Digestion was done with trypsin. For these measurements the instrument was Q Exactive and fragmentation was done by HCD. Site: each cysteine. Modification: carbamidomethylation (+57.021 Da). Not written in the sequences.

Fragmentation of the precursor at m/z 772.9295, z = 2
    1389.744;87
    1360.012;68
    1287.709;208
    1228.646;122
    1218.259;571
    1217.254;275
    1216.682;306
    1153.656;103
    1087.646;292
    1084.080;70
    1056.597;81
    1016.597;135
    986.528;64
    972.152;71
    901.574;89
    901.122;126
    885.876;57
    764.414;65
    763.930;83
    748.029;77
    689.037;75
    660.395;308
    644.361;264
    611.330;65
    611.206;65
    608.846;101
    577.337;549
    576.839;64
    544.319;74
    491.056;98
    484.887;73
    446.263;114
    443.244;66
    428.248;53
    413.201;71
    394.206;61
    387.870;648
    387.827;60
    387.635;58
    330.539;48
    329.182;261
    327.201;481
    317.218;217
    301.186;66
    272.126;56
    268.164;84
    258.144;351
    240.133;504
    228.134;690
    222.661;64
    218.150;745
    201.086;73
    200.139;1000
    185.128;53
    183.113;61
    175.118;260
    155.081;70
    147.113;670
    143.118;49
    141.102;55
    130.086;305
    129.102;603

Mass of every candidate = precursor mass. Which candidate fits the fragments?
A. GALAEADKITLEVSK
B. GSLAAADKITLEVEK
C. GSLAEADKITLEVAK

Pick C, GSLAEADKITLEVAK.

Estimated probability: 0.99
Identified fragments: y1-H2O (129.102), y1-NH3 (130.086), y1 (147.113), LA internal (185.128), y2-H2O (200.139), AE internal (201.086), y2 (218.150), b3-H2O (240.133), b3 (258.144), AEA internal (272.126), a4 (301.186), y3 (317.218), b4 (329.182), y4-H2O (428.248), b9²⁺ (443.244), y4 (446.263), y10²⁺ (544.319), y11²⁺ (608.846), y12²⁺ (644.361), y6 (660.395), precursor-H2O²⁺ (763.930), precursor-NH3²⁺ (764.414), y8 (901.574), b10 (986.528), y9 (1016.597), y10 (1087.646), y11 (1216.682), b12 (1228.646), y12 (1287.709)